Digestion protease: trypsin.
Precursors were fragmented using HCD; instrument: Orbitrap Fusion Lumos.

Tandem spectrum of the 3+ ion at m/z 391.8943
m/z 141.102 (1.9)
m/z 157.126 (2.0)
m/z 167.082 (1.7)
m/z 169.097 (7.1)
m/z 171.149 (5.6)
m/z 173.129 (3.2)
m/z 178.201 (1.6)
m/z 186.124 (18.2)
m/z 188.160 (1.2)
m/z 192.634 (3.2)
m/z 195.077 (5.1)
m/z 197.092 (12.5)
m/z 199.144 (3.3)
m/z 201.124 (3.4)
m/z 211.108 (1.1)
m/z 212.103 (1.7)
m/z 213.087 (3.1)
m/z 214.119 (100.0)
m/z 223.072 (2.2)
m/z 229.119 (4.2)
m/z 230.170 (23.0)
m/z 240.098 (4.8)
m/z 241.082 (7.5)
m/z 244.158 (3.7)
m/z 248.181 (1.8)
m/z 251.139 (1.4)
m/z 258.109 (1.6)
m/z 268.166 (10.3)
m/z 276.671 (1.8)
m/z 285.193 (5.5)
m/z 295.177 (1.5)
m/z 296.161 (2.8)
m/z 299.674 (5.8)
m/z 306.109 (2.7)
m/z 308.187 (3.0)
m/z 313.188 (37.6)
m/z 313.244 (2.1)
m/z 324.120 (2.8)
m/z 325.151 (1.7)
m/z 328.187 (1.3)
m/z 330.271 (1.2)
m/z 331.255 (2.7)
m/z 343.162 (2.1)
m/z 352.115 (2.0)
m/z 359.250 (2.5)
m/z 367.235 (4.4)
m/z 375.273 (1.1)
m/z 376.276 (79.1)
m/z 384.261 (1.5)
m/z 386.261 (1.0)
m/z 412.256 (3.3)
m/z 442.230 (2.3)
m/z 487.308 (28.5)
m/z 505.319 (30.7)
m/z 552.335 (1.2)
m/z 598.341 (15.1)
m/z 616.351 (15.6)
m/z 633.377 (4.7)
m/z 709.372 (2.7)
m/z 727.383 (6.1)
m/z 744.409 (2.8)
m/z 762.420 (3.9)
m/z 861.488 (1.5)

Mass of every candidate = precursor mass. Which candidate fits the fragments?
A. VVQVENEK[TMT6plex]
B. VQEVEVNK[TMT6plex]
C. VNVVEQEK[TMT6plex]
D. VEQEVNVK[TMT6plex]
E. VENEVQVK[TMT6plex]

The answer is C. b and y ions that find a matching peak: 3 for A, 1 for B, 8 for C, 2 for D and 3 for E.

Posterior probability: 0.99
Annotation: y1+ = 376.276, y2+ = 505.319, y3+ = 633.377, y4+ = 762.420, y5+ = 861.488, b2+ = 214.119, b3+ = 313.188, b4+ = 412.256, y1-NH3+ = 359.250, y2-H2O+ = 487.308, y2-H2O++ = 244.158, y3-NH3+ = 616.351, y3-H2O++ = 308.187, y4-H2O+ = 744.409, b2-NH3+ = 197.092, b3-H2O+ = 295.177, b3-NH3+ = 296.161, a2+ = 186.124, a3+ = 285.193, a4+ = 384.261, int VV-CO = 171.149, int VV = 199.144, int VE-CO = 201.124, int VE-H2O = 211.108, int VE = 229.119, int EQ-H2O = 240.098, int EQ = 258.109, int VVE = 328.187, int NVVE = 442.230, cleaved tag = 230.170